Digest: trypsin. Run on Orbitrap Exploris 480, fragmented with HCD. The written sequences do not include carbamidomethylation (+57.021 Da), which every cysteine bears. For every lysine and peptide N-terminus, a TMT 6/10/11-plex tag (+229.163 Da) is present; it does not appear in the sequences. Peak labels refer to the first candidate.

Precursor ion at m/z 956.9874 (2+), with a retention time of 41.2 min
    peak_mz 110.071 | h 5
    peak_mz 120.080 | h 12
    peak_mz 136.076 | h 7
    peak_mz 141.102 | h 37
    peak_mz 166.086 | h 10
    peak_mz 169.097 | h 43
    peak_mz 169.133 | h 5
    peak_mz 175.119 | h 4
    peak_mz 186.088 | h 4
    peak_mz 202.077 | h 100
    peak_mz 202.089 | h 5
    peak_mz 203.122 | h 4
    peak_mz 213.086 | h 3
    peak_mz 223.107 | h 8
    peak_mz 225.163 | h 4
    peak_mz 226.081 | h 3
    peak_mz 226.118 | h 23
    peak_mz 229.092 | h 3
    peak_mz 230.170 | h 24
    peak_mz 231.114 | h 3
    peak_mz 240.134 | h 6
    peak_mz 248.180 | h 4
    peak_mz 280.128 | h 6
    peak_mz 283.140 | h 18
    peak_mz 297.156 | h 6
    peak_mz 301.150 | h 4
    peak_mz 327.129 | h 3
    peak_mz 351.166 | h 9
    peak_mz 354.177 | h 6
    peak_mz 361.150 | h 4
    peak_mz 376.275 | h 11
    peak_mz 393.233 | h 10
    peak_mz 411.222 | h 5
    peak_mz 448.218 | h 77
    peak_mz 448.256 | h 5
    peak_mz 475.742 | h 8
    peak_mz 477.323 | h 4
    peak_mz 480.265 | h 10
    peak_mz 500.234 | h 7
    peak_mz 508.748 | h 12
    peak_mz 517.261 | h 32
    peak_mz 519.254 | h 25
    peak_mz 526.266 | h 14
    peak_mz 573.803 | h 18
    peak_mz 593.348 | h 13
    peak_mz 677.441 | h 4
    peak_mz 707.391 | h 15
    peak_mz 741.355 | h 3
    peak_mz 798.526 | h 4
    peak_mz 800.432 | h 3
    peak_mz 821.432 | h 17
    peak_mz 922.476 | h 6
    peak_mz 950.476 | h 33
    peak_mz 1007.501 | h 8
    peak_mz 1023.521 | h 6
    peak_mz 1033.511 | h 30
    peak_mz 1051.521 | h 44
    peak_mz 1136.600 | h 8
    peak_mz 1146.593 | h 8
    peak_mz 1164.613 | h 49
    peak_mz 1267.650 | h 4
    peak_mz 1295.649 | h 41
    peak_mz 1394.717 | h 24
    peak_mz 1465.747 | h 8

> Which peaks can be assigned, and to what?
448.218 = y5 | 1164.613 = b8 | 1051.521 = b7 | 169.097 = int(AP) | 1295.649 = b9 | 141.102 = int(AP-CO) | 950.476 = b6 | 1033.511 = b7-H2O | 519.254 = y6 | 230.170 = intact tag | 1394.717 = b10 | 226.118 = int(PAG) | 283.140 = int(PAGG) | 821.432 = b5 | 707.391 = b4 | 593.348 = b3 | 120.080 = immonium F | 480.265 = b2 | 393.233 = b1 | 166.086 = y1 | 351.166 = y4 | 223.107 = y2 | 1146.593 = b8-H2O | 1465.747 = b11 | 136.076 = immonium Y | 280.128 = y3 | 297.156 = int(APAG) | 240.134 = int(APA) | 922.476 = a6 | 1267.650 = a9 | 203.122 = int(MV-CO) | 186.088 = int(AGG) | 229.092 = int(NN) | 231.114 = int(MV)

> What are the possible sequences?
YSLNNETIMVAPAGGF (prob. 99%)

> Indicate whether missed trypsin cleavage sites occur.
No.

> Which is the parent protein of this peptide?
Pyridoxal phosphate-dependent aminotransferase (EG352_11195, A0AAD0YW12, Chryseobacterium indologenes), residues 344 to 359 (other genes whose proteins hold it: 1).